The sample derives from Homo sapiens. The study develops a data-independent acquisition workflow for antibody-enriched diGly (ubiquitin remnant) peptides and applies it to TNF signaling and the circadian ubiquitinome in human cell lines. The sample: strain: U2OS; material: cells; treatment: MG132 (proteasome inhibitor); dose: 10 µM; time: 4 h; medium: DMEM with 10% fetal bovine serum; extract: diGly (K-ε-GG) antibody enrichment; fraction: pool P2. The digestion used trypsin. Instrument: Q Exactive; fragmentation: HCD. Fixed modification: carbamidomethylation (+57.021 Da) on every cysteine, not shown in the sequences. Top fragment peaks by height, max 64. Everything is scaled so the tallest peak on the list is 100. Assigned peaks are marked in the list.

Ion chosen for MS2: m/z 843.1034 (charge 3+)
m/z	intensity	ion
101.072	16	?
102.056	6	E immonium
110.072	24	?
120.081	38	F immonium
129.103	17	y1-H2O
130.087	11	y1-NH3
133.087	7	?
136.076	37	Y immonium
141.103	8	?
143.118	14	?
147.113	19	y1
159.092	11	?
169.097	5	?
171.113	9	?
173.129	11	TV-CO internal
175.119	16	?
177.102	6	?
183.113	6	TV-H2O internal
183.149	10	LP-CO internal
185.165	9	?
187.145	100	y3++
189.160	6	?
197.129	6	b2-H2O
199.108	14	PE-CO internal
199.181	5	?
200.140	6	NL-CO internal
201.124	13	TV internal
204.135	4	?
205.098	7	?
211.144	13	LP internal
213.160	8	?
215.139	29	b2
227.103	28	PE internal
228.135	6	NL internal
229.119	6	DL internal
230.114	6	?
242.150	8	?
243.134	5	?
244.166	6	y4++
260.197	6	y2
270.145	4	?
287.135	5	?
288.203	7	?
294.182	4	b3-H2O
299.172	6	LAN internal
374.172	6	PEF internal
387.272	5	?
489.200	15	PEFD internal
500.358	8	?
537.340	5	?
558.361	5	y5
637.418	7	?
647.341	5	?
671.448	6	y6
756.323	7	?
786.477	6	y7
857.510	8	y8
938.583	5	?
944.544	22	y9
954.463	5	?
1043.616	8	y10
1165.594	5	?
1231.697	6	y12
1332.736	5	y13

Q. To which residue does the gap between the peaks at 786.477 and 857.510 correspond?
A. A difference of 71.033 is observed; it matches alanine (A), residue mass 71.037.

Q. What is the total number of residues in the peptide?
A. It has 22 residues.

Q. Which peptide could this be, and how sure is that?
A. {"TLPEFDSYK(gg)TSTVSADLANLLK": "almost certain"}

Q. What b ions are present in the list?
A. b2.

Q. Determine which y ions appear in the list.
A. y1, y2, y3, y4, y5, y6, y7, y8, y9, y10, y12 and y13.